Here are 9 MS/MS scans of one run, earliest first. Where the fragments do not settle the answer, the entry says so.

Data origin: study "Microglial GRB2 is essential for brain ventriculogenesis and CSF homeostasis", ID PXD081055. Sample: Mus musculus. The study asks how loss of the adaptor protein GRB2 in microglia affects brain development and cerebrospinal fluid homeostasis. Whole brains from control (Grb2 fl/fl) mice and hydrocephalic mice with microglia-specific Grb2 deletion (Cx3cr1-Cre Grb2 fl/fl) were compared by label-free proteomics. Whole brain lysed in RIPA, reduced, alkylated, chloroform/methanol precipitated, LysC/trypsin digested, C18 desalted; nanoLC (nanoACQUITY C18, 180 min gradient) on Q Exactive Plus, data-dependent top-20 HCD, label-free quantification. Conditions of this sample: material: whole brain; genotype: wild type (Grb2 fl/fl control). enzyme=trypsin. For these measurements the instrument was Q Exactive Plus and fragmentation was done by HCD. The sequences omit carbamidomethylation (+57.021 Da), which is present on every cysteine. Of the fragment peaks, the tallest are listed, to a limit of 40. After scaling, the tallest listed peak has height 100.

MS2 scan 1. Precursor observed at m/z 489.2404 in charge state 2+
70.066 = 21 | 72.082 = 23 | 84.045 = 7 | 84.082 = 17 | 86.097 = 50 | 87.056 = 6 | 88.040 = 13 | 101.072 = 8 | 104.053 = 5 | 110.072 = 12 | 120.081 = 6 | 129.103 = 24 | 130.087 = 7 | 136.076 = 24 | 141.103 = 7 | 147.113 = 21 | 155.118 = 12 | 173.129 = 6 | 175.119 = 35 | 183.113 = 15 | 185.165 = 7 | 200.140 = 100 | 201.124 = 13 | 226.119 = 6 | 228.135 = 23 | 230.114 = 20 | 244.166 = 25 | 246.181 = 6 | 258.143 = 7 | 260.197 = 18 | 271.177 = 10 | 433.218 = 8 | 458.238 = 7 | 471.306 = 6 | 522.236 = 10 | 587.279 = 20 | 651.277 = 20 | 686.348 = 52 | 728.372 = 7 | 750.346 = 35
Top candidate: NIVEAM[+15.9949]ER, 99%
Precursor mass error: +1.5 ppm
Neutral mass: 976.466 Da
Termini: one end was not made by the enzyme
What each peak is:
70.066 = 21 unassigned | 72.082 = 23 V immonium | 84.045 = 7 E-H2O immonium | 84.082 = 17 unassigned | 86.097 = 50 L/I immonium | 87.056 = 6 a1+ | 88.040 = 13 unassigned | 101.072 = 8 unassigned | 104.053 = 5 M immonium | 110.072 = 12 unassigned | 120.081 = 6 unassigned | 129.103 = 24 unassigned | 130.087 = 7 unassigned | 136.076 = 24 unassigned | 141.103 = 7 unassigned | 147.113 = 21 unassigned | 155.118 = 12 unassigned | 173.129 = 6 unassigned | 175.119 = 35 y1+ | 183.113 = 15 unassigned | 185.165 = 7 unassigned | 200.140 = 100 a2+ | 201.124 = 13 unassigned | 226.119 = 6 unassigned | 228.135 = 23 b2+ | 230.114 = 20 unassigned | 244.166 = 25 unassigned | 246.181 = 6 unassigned | 258.143 = 7 unassigned | 260.197 = 18 unassigned | 271.177 = 10 unassigned | 433.218 = 8 unassigned | 458.238 = 7 y4-CH4SO+ | 471.306 = 6 unassigned | 522.236 = 10 y4+ | 587.279 = 20 y5-CH4SO+ | 651.277 = 20 y5+ | 686.348 = 52 y6-CH4SO+ | 728.372 = 7 unassigned | 750.346 = 35 y6+

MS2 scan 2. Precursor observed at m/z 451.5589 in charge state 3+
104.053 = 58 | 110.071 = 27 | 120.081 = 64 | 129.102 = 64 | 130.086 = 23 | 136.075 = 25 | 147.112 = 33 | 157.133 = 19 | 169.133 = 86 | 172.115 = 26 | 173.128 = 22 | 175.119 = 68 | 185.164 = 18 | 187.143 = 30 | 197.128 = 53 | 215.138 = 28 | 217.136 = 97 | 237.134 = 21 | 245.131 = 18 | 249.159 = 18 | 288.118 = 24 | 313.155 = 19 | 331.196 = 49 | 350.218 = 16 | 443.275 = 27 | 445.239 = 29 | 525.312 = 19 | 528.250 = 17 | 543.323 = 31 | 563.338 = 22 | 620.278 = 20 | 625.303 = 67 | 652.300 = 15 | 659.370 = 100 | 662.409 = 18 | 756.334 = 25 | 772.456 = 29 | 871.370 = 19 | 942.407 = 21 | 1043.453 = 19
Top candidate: PVLTADMPHSER, 99%
Precursor mass error: -0.4 ppm
Neutral mass: 1351.655 Da
What each peak is:
104.053 = 58 M immonium | 110.071 = 27 H immonium | 120.081 = 64 unassigned | 129.102 = 64 unassigned | 130.086 = 23 unassigned | 136.075 = 25 unassigned | 147.112 = 33 unassigned | 157.133 = 19 unassigned | 169.133 = 86 a2+ | 172.115 = 26 unassigned | 173.128 = 22 unassigned | 175.119 = 68 y1+ | 185.164 = 18 unassigned | 187.143 = 30 unassigned | 197.128 = 53 b2+ | 215.138 = 28 unassigned | 217.136 = 97 unassigned | 237.134 = 21 unassigned | 245.131 = 18 unassigned | 249.159 = 18 unassigned | 288.118 = 24 int. TAD | 313.155 = 19 y5++ | 331.196 = 49 unassigned | 350.218 = 16 unassigned | 443.275 = 27 unassigned | 445.239 = 29 unassigned | 525.312 = 19 unassigned | 528.250 = 17 y4+ | 543.323 = 31 unassigned | 563.338 = 22 unassigned | 620.278 = 20 unassigned | 625.303 = 67 y5+ | 652.300 = 15 unassigned | 659.370 = 100 unassigned | 662.409 = 18 unassigned | 756.334 = 25 unassigned | 772.456 = 29 unassigned | 871.370 = 19 y7+ | 942.407 = 21 y8+ | 1043.453 = 19 y9+

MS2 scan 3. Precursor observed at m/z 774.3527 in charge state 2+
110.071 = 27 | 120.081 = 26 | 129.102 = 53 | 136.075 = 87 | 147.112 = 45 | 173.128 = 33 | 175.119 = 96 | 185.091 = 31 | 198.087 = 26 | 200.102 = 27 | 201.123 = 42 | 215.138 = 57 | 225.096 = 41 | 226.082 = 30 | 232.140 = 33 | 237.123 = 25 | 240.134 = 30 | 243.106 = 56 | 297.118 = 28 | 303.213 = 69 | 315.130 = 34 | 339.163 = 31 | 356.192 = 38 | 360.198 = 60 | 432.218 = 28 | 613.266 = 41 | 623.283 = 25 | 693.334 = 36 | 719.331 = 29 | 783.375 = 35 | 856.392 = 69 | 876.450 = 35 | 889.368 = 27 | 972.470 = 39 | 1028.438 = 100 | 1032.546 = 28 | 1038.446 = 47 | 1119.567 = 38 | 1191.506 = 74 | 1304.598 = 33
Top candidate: QNLYGDYAFDANR isolated at M+1, 99%
Neutral mass: 1546.691 Da (M+1 peak)
What each peak is:
110.071 = 27 unassigned | 120.081 = 26 F immonium | 129.102 = 53 unassigned | 136.075 = 87 Y immonium | 147.112 = 45 unassigned | 173.128 = 33 unassigned | 175.119 = 96 y1+ | 185.091 = 31 unassigned | 198.087 = 26 unassigned | 200.102 = 27 unassigned | 201.123 = 42 unassigned | 215.138 = 57 unassigned | 225.096 = 41 b2-H2O+ | 226.082 = 30 b2-NH3+ | 232.140 = 33 unassigned | 237.123 = 25 unassigned | 240.134 = 30 unassigned | 243.106 = 56 b2+ | 297.118 = 28 unassigned | 303.213 = 69 unassigned | 315.130 = 34 unassigned | 339.163 = 31 b3-NH3+ | 356.192 = 38 b3+ | 360.198 = 60 y3+ | 432.218 = 28 unassigned | 613.266 = 41 unassigned | 623.283 = 25 unassigned | 693.334 = 36 y6+ | 719.331 = 29 unassigned | 783.375 = 35 unassigned | 856.392 = 69 y7+ | 876.450 = 35 unassigned | 889.368 = 27 unassigned | 972.470 = 39 unassigned | 1028.438 = 100 y9+ | 1032.546 = 28 unassigned | 1038.446 = 47 unassigned | 1119.567 = 38 unassigned | 1191.506 = 74 y10+ | 1304.598 = 33 y11+

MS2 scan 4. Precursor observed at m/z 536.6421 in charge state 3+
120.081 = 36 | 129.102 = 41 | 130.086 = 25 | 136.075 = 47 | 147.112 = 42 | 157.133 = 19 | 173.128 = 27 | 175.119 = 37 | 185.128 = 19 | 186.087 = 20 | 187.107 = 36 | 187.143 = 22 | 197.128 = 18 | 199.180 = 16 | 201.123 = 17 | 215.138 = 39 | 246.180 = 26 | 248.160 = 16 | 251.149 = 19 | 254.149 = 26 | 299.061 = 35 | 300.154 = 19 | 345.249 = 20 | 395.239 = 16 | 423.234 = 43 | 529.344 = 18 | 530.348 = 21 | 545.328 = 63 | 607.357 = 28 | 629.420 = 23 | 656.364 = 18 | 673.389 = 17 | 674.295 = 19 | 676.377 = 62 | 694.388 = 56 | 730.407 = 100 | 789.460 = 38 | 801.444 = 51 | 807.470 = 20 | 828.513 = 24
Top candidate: TALHIASLAGQAEVVK, 98%
Precursor mass error: +0.1 ppm
Neutral mass: 1606.904 Da
Termini: one end was not made by the enzyme
What each peak is:
120.081 = 36 unassigned | 129.102 = 41 y1-H2O+ | 130.086 = 25 y1-NH3+ | 136.075 = 47 unassigned | 147.112 = 42 y1+ | 157.133 = 19 int. AL-CO | 173.128 = 27 y3++ | 175.119 = 37 unassigned | 185.128 = 19 int. AL | 186.087 = 20 int. GQ | 187.107 = 36 unassigned | 187.143 = 22 unassigned | 197.128 = 18 unassigned | 199.180 = 16 unassigned | 201.123 = 17 int. SL | 215.138 = 39 unassigned | 246.180 = 26 y2+ | 248.160 = 16 unassigned | 251.149 = 19 int. LH | 254.149 = 26 unassigned | 299.061 = 35 unassigned | 300.154 = 19 int. AEV | 345.249 = 20 y3+ | 395.239 = 16 a4+ | 423.234 = 43 b4+ | 529.344 = 18 unassigned | 530.348 = 21 unassigned | 545.328 = 63 y5+ | 607.357 = 28 b6+ | 629.420 = 23 unassigned | 656.364 = 18 y6-NH3+ | 673.389 = 17 y6+ | 674.295 = 19 unassigned | 676.377 = 62 b7-H2O+ | 694.388 = 56 b7+ | 730.407 = 100 y7+ | 789.460 = 38 b8-H2O+ | 801.444 = 51 y8+ | 807.470 = 20 b8+ | 828.513 = 24 unassigned

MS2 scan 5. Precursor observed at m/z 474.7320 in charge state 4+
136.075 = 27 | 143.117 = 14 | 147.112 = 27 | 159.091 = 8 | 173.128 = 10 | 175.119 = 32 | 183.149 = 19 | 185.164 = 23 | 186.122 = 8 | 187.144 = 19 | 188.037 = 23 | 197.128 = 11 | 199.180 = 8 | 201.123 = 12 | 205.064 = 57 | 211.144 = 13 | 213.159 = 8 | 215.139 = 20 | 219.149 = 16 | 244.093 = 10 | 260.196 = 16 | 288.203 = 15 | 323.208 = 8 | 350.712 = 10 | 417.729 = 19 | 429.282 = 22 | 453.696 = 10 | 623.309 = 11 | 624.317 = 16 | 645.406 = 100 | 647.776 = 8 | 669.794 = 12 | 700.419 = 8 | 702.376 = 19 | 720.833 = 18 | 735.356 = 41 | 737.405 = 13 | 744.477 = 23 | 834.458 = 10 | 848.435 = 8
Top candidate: VGDAIPSVEVFEGEPGKK, carrying a calcium ion in place of two protons (+37.947 Da) at an undetermined site, 35% or anything else, 65%
Neutral mass: 1894.899 Da
What each peak is:
136.075 = 27 unassigned | 143.117 = 14 unassigned | 147.112 = 27 y1+ | 159.091 = 8 unassigned | 173.128 = 10 unassigned | 175.119 = 32 unassigned | 183.149 = 19 unassigned | 185.164 = 23 unassigned | 186.122 = 8 unassigned | 187.144 = 19 unassigned | 188.037 = 23 unassigned | 197.128 = 11 unassigned | 199.180 = 8 unassigned | 201.123 = 12 unassigned | 205.064 = 57 unassigned | 211.144 = 13 unassigned | 213.159 = 8 unassigned | 215.139 = 20 unassigned | 219.149 = 16 unassigned | 244.093 = 10 unassigned | 260.196 = 16 unassigned | 288.203 = 15 unassigned | 323.208 = 8 unassigned | 350.712 = 10 unassigned | 417.729 = 19 unassigned | 429.282 = 22 y4+ | 453.696 = 10 unassigned | 623.309 = 11 unassigned | 624.317 = 16 unassigned | 645.406 = 100 unassigned | 647.776 = 8 unassigned | 669.794 = 12 unassigned | 700.419 = 8 unassigned | 702.376 = 19 unassigned | 720.833 = 18 y13++ | 735.356 = 41 unassigned | 737.405 = 13 unassigned | 744.477 = 23 unassigned | 834.458 = 10 unassigned | 848.435 = 8 unassigned

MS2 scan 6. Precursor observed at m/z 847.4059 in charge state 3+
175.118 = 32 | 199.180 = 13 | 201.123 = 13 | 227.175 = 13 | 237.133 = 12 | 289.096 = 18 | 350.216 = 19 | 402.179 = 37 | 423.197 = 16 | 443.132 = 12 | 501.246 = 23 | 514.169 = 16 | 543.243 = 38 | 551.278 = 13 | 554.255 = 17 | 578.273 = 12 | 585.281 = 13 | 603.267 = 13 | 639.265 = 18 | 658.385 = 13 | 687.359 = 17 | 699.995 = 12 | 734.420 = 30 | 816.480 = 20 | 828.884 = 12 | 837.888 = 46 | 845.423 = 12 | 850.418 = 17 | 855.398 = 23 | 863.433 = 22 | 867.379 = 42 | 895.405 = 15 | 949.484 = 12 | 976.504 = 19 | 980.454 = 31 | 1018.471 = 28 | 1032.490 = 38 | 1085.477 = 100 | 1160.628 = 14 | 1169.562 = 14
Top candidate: CQLVPWSIQQDVPGAQEGCGPGR isolated at M+1, 85% or anything else, 15%
Neutral mass: 2539.196 Da (M+1 peak)
What each peak is:
175.118 = 32 y1+ | 199.180 = 13 unassigned | 201.123 = 13 unassigned | 227.175 = 13 unassigned | 237.133 = 12 unassigned | 289.096 = 18 b2+ | 350.216 = 19 unassigned | 402.179 = 37 b3+ | 423.197 = 16 unassigned | 443.132 = 12 unassigned | 501.246 = 23 b4+ | 514.169 = 16 unassigned | 543.243 = 38 y11++ | 551.278 = 13 unassigned | 554.255 = 17 unassigned | 578.273 = 12 unassigned | 585.281 = 13 unassigned | 603.267 = 13 y6+ | 639.265 = 18 unassigned | 658.385 = 13 unassigned | 687.359 = 17 unassigned | 699.995 = 12 unassigned | 734.420 = 30 unassigned | 816.480 = 20 unassigned | 828.884 = 12 unassigned | 837.888 = 46 unassigned | 845.423 = 12 unassigned | 850.418 = 17 unassigned | 855.398 = 23 unassigned | 863.433 = 22 unassigned | 867.379 = 42 unassigned | 895.405 = 15 unassigned | 949.484 = 12 unassigned | 976.504 = 19 unassigned | 980.454 = 31 unassigned | 1018.471 = 28 unassigned | 1032.490 = 38 unassigned | 1085.477 = 100 y11+ | 1160.628 = 14 unassigned | 1169.562 = 14 unassigned

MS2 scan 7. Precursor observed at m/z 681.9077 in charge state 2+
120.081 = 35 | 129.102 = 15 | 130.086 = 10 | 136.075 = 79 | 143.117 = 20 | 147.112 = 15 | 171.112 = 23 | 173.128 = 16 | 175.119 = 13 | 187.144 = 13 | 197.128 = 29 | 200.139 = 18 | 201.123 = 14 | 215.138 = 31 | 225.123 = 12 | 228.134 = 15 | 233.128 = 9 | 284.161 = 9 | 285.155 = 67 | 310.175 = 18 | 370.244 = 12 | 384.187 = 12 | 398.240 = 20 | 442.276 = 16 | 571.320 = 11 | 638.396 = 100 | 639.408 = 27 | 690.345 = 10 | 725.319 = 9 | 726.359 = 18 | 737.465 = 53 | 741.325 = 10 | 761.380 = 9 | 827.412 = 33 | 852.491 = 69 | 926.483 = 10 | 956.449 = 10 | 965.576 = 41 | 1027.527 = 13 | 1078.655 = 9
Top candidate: AVNLLDVPVPVAR, 99%
Precursor mass error: -1.6 ppm
Neutral mass: 1361.801 Da
Termini: one end was not made by the enzyme
What each peak is:
120.081 = 35 unassigned | 129.102 = 15 unassigned | 130.086 = 10 unassigned | 136.075 = 79 unassigned | 143.117 = 20 a2+ | 147.112 = 15 unassigned | 171.112 = 23 b2+ | 173.128 = 16 unassigned | 175.119 = 13 y1+ | 187.144 = 13 unassigned | 197.128 = 29 int. VP | 200.139 = 18 int. NL-CO | 201.123 = 14 unassigned | 215.138 = 31 unassigned | 225.123 = 12 unassigned | 228.134 = 15 int. NL | 233.128 = 9 unassigned | 284.161 = 9 unassigned | 285.155 = 67 b3+ | 310.175 = 18 unassigned | 370.244 = 12 a4+ | 384.187 = 12 unassigned | 398.240 = 20 b4+ | 442.276 = 16 y4+ | 571.320 = 11 unassigned | 638.396 = 100 y6+ | 639.408 = 27 unassigned | 690.345 = 10 unassigned | 725.319 = 9 unassigned | 726.359 = 18 unassigned | 737.465 = 53 y7+ | 741.325 = 10 unassigned | 761.380 = 9 unassigned | 827.412 = 33 unassigned | 852.491 = 69 y8+ | 926.483 = 10 unassigned | 956.449 = 10 unassigned | 965.576 = 41 y9+ | 1027.527 = 13 unassigned | 1078.655 = 9 y10+

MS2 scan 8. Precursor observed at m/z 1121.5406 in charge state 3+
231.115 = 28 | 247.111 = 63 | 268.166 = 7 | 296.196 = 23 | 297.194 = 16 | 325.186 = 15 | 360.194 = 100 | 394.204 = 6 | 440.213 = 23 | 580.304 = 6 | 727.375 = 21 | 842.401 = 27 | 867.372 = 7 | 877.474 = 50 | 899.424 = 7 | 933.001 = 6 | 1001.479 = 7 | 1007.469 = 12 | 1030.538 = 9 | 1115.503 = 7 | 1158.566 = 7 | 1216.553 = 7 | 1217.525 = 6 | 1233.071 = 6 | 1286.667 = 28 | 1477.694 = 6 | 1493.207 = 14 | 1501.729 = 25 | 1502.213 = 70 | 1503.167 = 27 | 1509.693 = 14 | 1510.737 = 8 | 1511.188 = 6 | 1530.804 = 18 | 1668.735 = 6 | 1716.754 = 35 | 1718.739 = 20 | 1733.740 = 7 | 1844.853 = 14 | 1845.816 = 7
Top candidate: M[+15.9949]VIPGGIDVN[+0.9840]TYLQKPSQGMTSADDFFQGTK, 55% or M[+15.9949]VIPGGIDVNTYLQKPSQGMTSADDFFQGTK isolated at M+1, 20% or M[+15.9949]VIPGGIDVNTYLQ[+0.9840]KPSQGMTSADDFFQGTK, 10% or anything else, 15%
Neutral mass: 3361.600 Da
What each peak is (top candidate):
231.115 = 28 unassigned | 247.111 = 63 b2+ | 268.166 = 7 int. IPG | 296.196 = 23 b3-CH4SO+ | 297.194 = 16 unassigned | 325.186 = 15 int. IPGG | 360.194 = 100 b3+ | 394.204 = 6 unassigned | 440.213 = 23 int. PGGID | 580.304 = 6 y5+ | 727.375 = 21 y6+ | 842.401 = 27 y7+ | 867.372 = 7 unassigned | 877.474 = 50 unassigned | 899.424 = 7 unassigned | 933.001 = 6 unassigned | 1001.479 = 7 unassigned | 1007.469 = 12 unassigned | 1030.538 = 9 unassigned | 1115.503 = 7 y10+ | 1158.566 = 7 unassigned | 1216.553 = 7 y11+ | 1217.525 = 6 unassigned | 1233.071 = 6 y22++ | 1286.667 = 28 unassigned | 1477.694 = 6 unassigned | 1493.207 = 14 y28-H2O++ | 1501.729 = 25 b14-NH3+ | 1502.213 = 70 y28++ | 1503.167 = 27 unassigned | 1509.693 = 14 unassigned | 1510.737 = 8 unassigned | 1511.188 = 6 unassigned | 1530.804 = 18 unassigned | 1668.735 = 6 unassigned | 1716.754 = 35 y16+ | 1718.739 = 20 unassigned | 1733.740 = 7 unassigned | 1844.853 = 14 y17+ | 1845.816 = 7 unassigned

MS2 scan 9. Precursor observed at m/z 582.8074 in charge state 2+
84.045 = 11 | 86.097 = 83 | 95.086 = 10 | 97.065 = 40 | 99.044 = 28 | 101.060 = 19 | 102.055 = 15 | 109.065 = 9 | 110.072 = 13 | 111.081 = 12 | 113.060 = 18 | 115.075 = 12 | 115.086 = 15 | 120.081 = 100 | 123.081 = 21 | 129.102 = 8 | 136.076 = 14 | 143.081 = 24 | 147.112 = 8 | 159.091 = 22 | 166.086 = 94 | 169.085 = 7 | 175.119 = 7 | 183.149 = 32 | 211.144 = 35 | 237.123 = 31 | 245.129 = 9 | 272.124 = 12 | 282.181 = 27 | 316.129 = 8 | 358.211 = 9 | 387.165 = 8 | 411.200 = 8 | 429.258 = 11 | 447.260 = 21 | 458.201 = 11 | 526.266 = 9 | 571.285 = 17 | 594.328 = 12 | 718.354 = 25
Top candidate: AAEWLFPLAF, 99%
Precursor mass error: -1.1 ppm
Neutral mass: 1163.600 Da
Termini: one end was not made by the enzyme
What each peak is:
84.045 = 11 E-H2O immonium | 86.097 = 83 L/I immonium | 95.086 = 10 unassigned | 97.065 = 40 unassigned | 99.044 = 28 unassigned | 101.060 = 19 unassigned | 102.055 = 15 E immonium | 109.065 = 9 unassigned | 110.072 = 13 unassigned | 111.081 = 12 unassigned | 113.060 = 18 unassigned | 115.075 = 12 unassigned | 115.086 = 15 a2+ | 120.081 = 100 F immonium | 123.081 = 21 unassigned | 129.102 = 8 unassigned | 136.076 = 14 unassigned | 143.081 = 24 b2+ | 147.112 = 8 unassigned | 159.091 = 22 W immonium | 166.086 = 94 y1+ | 169.085 = 7 unassigned | 175.119 = 7 unassigned | 183.149 = 32 int. PL-CO | 211.144 = 35 int. PL | 237.123 = 31 y2+ | 245.129 = 9 int. FP | 272.124 = 12 b3+ | 282.181 = 27 int. PLA | 316.129 = 8 int. EW | 358.211 = 9 int. LFP | 387.165 = 8 int. AEW | 411.200 = 8 unassigned | 429.258 = 11 unassigned | 447.260 = 21 y4+ | 458.201 = 11 b4+ | 526.266 = 9 unassigned | 571.285 = 17 b5+ | 594.328 = 12 y5+ | 718.354 = 25 b6+